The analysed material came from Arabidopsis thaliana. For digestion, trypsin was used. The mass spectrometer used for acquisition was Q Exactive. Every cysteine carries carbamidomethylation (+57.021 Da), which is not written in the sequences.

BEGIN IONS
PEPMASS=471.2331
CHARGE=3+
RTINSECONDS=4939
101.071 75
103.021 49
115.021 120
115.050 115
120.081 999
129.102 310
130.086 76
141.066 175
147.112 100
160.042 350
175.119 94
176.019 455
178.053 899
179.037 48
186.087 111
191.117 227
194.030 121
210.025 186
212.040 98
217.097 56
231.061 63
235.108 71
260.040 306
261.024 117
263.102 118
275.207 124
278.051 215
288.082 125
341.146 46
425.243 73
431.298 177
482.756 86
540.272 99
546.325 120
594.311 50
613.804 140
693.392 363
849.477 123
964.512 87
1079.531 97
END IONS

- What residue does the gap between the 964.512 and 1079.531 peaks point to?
  It works out to 115.019, which fits aspartate (D) (residue mass 115.027).

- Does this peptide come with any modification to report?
  Modifications to report: none.

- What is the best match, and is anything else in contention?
  * GGAFDDGVFDGVKK (very strong)

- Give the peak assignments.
  y1+ (147.112); y2+ (275.207); y4+ (431.298); y5+ (546.325); y6+ (693.392); y8+ (849.477); y8++ (425.243); y9+ (964.512); y9++ (482.756); y10+ (1079.531); y10++ (540.272); y11++ (613.804); b2+ (115.050); b3+ (186.087); y1-H2O+ (129.102); y1-NH3+ (130.086); int(DDG) (288.082); imm. F (120.081)

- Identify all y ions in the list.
  y1, y2, y4, y5, y6, y8, y9, y10 and y11.

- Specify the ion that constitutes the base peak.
  You are looking at imm. F at m/z 120.081, which corresponds to the immonium ion of phenylalanine.

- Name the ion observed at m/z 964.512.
  m/z 964.512 represents y9+, namely the last 9 residues (DGVFDGVKK), charge 1+.